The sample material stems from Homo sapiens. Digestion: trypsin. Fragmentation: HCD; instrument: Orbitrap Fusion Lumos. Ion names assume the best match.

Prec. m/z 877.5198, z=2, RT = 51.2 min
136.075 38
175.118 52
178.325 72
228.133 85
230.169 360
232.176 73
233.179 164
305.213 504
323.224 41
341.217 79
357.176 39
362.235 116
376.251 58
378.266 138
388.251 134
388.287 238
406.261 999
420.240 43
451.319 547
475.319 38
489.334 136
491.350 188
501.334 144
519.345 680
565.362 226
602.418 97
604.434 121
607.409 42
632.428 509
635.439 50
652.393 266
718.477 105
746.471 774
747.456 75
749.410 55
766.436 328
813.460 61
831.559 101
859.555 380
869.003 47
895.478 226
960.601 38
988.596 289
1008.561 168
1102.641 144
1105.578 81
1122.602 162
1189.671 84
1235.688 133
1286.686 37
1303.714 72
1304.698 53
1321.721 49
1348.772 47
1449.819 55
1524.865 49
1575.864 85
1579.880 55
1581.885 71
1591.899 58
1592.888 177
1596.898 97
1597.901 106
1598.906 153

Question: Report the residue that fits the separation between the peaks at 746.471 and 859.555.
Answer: The spacing of 113.084 matches leucine or isoleucine (L/I), whose residue mass is 113.084.

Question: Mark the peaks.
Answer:
- 228.133: LN internal
- 305.213: whole tag
- 341.217: ILN internal
- 357.176: NLE internal
- 378.266: a1
- 406.261: b1
- 451.319: y1
- 491.350: a2
- 501.334: b2-H2O
- 519.345: b2
- 565.362: y2
- 604.434: a3
- 632.428: b3
- 652.393: y3
- 718.477: a4
- 746.471: b4
- 749.410: y4-NH3
- 766.436: y4
- 831.559: a5
- 859.555: b5
- 869.003: precursor-NH3++
- 895.478: y5
- 960.601: a6
- 988.596: b6
- 1008.561: y6
- 1102.641: b7
- 1105.578: y7-NH3
- 1122.602: y7
- 1189.671: b8
- 1235.688: y8
- 1286.686: b9-NH3
- 1303.714: b9
- 1348.772: y9

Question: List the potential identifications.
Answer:
1) (+304.21)-TILNLENSNK(+304.21), 99%

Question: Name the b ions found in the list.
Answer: b1, b2, b3, b4, b5, b6, b7, b8 and b9.

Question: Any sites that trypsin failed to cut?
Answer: Zero.

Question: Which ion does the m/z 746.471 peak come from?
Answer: The peak at m/z 746.471 is assigned to b4, which represents the first 4 residues (TILN), charge 1+.

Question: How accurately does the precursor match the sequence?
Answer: From the calculated m/z, 877.5188, an error of +1.1 ppm follows.